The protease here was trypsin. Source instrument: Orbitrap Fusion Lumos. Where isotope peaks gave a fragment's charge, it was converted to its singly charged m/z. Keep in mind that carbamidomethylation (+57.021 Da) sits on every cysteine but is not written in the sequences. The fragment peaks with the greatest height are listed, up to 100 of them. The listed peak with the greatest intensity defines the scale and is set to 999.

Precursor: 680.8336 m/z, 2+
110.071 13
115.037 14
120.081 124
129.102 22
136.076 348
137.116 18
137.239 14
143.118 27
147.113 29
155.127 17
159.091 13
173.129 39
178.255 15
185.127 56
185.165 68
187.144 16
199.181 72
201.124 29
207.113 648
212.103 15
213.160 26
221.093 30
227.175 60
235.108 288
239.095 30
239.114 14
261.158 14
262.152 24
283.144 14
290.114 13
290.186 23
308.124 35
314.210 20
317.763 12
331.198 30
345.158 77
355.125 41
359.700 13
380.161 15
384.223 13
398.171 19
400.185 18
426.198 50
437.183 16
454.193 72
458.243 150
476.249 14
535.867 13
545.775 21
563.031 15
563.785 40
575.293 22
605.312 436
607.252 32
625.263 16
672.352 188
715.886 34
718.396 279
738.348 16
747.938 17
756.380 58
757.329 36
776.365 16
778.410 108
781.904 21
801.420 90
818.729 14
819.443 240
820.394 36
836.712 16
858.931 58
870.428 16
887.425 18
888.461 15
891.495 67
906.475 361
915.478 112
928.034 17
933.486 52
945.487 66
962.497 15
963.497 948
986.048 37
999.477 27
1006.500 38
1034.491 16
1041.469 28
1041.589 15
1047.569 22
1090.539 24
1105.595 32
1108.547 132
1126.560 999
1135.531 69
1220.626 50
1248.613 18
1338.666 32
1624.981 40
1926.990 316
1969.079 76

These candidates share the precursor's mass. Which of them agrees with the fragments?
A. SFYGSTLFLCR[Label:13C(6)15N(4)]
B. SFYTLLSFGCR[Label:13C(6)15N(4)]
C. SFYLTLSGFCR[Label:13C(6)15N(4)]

A - SFYGSTLFLCR[Label:13C(6)15N(4)].

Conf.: 99%
Marked peaks: 120.081 [imm(F)] | 136.076 [imm(Y)] | 185.127 [y1] | 207.113 [a2] | 221.093 [int(YG)] | 235.108 [b2] | 261.158 [int(LF)] | 290.114 [int(YGS-H2O)] | 308.124 [int(YGS)] | 345.158 [y2] | 359.700 [y5++] | 380.161 [b3-H2O] | 398.171 [b3] | 437.183 [b4-H2O] | 458.243 [y3] | 563.785 [y9++] | 605.312 [y4] | 625.263 [b6-H2O] | 718.396 [y5] | 738.348 [b7-H2O] | 819.443 [y6] | 888.461 [y7-H2O] | 906.475 [y7] | 945.487 [y8-H2O] | 963.497 [y8] | 1108.547 [y9-H2O] | 1126.560 [y9]